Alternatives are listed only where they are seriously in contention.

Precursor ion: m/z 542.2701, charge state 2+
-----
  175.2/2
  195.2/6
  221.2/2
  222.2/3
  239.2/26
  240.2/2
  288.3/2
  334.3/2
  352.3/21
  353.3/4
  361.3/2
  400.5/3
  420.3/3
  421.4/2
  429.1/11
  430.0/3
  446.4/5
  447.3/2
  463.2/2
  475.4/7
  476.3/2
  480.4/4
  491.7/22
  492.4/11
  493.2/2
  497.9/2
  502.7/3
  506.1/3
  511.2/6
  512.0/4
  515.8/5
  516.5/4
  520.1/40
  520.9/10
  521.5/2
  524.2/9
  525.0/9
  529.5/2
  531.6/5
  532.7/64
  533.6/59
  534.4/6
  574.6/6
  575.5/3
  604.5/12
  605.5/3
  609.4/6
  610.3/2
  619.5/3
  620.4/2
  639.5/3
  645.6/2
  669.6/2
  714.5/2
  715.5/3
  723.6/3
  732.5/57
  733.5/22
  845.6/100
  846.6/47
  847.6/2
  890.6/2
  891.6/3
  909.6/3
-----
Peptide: THIQENWR (99%)
Modifications: none
Theoretical neutral mass: 1082.5257 Da
Backbone bonds with an ion: 7 of 7
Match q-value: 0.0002
Taxon: Selaginella moellendorffii
Order taken from the database: none
Fragment ions: 175.2 is y1, 239.2 is b2, 334.3 is b3-H2O, 352.3 is b3, 353.3 is b3 13C, 361.3 is y2, 475.4 is y3, 476.3 is y3 13C, 480.4 is b4, 491.7 is y7++, 604.5 is y4, 605.5 is y4 13C, 609.4 is b5, 610.3 is b5 13C, 714.5 is y5-H2O, 715.5 is y5-NH3, 723.6 is b6, 732.5 is y5, 733.5 is y5 13C, 845.6 is y6, 846.6 is y6 13C, 891.6 is b7-H2O, 909.6 is b7

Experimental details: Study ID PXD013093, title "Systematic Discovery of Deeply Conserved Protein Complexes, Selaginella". Sample organism: Selaginella moellendorffii. Native extract in Tris/NaCl/NP40 buffer; SEC or triple-column ion exchange (PolyWax, PolyWax, PolyCAT) HPLC fractionation; SP3 or ultrafiltration buffer exchange, reduction/alkylation, trypsin digest, C18 desalting; 75 min data-dependent LC-MS/MS on Orbitrap Fusion/Lumos. Sample conditions: run type: fraction series; material: green tissue; extract: native protein extract, size exclusion chromatography; fraction: SEC fraction 04. The proteins underwent trypsin digestion. Instrument = Orbitrap Fusion Lumos. Fragment masses are of low resolution, good to about 0.5 m/z.